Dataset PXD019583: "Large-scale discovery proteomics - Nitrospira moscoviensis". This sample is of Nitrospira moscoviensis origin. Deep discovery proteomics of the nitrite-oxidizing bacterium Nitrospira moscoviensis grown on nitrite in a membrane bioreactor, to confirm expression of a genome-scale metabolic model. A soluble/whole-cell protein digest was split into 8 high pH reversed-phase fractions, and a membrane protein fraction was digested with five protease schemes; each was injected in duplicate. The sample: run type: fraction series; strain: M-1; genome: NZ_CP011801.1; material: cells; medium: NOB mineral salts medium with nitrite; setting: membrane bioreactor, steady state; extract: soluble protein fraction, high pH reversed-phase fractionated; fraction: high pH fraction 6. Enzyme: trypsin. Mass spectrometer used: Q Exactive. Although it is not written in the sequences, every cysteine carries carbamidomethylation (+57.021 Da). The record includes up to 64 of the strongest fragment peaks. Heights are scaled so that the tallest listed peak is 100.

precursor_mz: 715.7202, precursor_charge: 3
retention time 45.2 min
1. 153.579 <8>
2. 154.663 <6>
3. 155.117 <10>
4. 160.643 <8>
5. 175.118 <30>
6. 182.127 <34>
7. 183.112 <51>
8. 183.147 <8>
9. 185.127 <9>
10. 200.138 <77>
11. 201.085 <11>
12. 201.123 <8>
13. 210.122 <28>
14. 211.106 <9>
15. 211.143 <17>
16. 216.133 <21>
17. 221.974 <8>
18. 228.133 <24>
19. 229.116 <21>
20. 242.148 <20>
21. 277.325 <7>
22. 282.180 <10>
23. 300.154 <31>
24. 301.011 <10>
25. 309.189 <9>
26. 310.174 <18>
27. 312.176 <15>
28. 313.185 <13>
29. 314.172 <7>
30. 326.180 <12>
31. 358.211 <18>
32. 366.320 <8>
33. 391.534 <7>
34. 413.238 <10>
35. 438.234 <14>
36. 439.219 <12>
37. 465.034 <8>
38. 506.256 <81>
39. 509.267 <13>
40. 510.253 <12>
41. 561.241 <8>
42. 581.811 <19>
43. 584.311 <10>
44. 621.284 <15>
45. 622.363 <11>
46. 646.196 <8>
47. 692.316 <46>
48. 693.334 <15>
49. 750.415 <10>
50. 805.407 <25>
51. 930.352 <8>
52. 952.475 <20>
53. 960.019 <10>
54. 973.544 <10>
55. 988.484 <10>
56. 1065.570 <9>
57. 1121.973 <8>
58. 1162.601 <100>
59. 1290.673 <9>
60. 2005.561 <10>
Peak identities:
1162.601	y10
506.256	y4
200.138	a2
692.316	y6
300.154	internal VEA
175.118	y1
210.122	b2-H2O
805.407	y7
228.133	b2
229.116	internal VE
216.133	internal SK
952.475	y8
242.148	internal LQ
581.811	y10++
358.211	internal PLF
310.174	b3-NH3
211.143	internal PL
312.176	y2
621.284	y5
438.234	b4-H2O
313.185	internal ALQ
509.267	b5-H2O
439.219	b4-NH3
510.253	b5-NH3
201.085	internal EA
622.363	b6-H2O
413.238	internal VEAL
750.415	b7-H2O
185.127	internal AL
309.189	b3-H2O
211.106	b2-NH3
1065.570	y9
183.147	internal PL-CO
201.123	internal VE-CO
314.172	internal EAL
Leading candidate: QVVEALQSKPLFIADGHHR
Estimated confidence: 99%
Theoretical neutral mass: 2144.1491 Da
Precursor mass error: -4.8 ppm
Share of listed intensity explained: 73%
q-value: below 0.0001
Protein: DUF1015 domain-containing protein (NITMOv2_3738, A0A0K2GH05)
Location: 205-223
Organism: Nitrospira moscoviensis
Residues whose order the peaks leave open: Q1-V2, V3-K9, G16-H17